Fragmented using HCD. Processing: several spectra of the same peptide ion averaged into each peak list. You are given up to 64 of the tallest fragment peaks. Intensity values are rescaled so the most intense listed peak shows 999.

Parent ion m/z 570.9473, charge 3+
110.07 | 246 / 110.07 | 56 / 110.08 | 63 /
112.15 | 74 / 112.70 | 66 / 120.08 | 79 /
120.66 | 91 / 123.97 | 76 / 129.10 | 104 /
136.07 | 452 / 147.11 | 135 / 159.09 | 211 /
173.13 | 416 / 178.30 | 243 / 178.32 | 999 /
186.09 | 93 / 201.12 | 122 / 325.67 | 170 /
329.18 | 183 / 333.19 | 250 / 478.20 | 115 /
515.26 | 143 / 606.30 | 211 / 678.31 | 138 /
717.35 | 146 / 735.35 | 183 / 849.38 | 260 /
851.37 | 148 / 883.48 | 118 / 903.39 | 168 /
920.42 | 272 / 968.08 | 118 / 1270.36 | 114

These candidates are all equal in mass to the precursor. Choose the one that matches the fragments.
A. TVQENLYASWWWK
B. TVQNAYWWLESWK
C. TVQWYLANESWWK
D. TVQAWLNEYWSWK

Option C: TVQWYLANESWWK.

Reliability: firm, 99%
Peak labels: 147.11 [y1], 333.19 [y2], 606.30 [y4], 735.35 [y5], 849.38 [y6], 920.42 [y7], 201.12 [b2], 329.18 [b3], 515.26 [b4], 678.31 [b5], 129.10 [y1-H2O], 717.35 [y5-H2O], 903.39 [y7-NH3], 173.13 [a2], 186.09 [int. AN], 478.20 [int. QWY], 136.07 [imm(Y)], 159.09 [imm(W)]